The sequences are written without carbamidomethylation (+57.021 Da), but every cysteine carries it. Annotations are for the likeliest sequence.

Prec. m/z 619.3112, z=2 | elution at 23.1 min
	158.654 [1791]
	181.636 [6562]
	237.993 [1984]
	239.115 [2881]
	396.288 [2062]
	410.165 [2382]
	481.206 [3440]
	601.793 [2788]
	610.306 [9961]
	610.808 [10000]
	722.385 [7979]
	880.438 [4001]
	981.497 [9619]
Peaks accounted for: 239.12 (b2-H2O), 610.31 (precursor-H2O²⁺), 610.81 (precursor-NH3²⁺), 722.39 (y6), 880.44 (y8), 981.50 (y9)
ID: QQTSAFTEGIR
Confidence: probable, 90%
Alternative assignments: none in contention
Modified residues: none | Chemical formula: C52H84N16O19 | Mass error: -1.6 ppm | Cleavages seen: 3 of 10 | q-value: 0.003 | Protein: BEM1-interacting protein 1 (BOI1, P38041)

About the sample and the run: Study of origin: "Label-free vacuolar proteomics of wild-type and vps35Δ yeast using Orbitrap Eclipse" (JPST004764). Taxonomy: Saccharomyces cerevisiae. The sample: strain: BY4741; material: isolated vacuoles; genotype: vps35 deletion; time: stationary phase. Proteolysis was carried out with trypsin. Which instrument and fragmentation? Orbitrap Eclipse and HCD.